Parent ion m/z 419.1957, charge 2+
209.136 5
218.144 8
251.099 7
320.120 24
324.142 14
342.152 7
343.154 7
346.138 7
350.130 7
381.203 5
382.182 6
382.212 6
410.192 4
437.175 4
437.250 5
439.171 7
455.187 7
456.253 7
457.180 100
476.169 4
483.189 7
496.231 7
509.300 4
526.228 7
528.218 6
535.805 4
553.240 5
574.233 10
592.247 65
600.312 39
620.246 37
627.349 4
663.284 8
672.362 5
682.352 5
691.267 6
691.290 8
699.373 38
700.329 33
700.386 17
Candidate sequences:
#1 HGFDYAK - 95%
Calculated mass: 836.3817 Da; Matched intensity: 53%; Protein match: Extracellular sulfatase Sulf-1 (SULF1, Q8IWU6); Residues: 182-188; Taxon: Homo sapiens; Neutral mass: 836.377 Da; Order taken from the database: G2-F3
Fragment annotation: b4 = 457.180 | a5 = 592.247 | b5 = 620.246 | y6 = 700.329 | b3-H2O = 324.142 | b6 = 691.290 | a6 = 663.284 | y4 = 496.231 | b4-H2O = 439.171 | int GFDY = 483.189 | b3 = 342.152 | prec-H2O(2+) = 410.192

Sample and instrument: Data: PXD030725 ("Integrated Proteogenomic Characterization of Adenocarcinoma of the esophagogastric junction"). The biological material was derived from Homo sapiens. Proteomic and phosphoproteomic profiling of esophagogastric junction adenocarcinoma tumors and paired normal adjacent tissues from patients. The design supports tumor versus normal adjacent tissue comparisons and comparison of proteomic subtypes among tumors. Recorded for this sample: material: esophagogastric junction tissue. Protease for the digest: trypsin. The spectra were recorded on autoflex.